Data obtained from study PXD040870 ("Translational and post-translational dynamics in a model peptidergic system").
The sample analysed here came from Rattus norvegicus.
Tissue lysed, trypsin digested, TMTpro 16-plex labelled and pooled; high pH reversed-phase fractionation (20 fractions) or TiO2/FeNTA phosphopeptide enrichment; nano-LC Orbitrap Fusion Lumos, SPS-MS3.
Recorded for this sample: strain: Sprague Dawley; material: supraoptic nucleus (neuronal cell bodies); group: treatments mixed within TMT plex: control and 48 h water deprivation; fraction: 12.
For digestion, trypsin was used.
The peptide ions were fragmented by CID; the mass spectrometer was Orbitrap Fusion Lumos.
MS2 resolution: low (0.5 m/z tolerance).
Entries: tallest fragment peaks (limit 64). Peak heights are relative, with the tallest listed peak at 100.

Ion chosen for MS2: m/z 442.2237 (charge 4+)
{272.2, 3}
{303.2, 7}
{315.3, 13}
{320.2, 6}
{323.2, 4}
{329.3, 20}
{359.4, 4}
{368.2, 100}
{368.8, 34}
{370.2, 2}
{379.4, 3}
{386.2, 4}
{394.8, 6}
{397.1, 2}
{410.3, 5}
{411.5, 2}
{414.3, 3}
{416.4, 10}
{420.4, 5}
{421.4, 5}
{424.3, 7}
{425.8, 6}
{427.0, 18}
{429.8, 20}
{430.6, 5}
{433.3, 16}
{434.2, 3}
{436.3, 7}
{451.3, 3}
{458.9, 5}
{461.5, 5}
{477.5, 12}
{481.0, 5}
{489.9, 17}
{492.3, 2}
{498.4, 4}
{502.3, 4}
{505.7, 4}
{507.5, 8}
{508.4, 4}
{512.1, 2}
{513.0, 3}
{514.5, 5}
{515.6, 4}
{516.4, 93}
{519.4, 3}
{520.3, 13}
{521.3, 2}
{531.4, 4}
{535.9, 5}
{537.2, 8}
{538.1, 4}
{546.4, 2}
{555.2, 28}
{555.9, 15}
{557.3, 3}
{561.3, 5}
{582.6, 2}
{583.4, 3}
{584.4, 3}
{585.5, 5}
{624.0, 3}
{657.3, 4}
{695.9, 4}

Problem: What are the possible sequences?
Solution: (tmtpro)-AGSHMQDYGSRPR
Certainty: 0.99

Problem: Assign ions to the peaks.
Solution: 272.2: y2 | 329.3: b4(2+) | 368.2: y6(2+) | 433.3: b2 | 434.2: b2 13C | 489.9: y8(2+) | 507.5: b7-H2O(2+) | 516.4: b7(2+) | 520.3: b3 | 521.3: b3 13C | 555.2: y9(2+) or y5-NH3 | 657.3: b4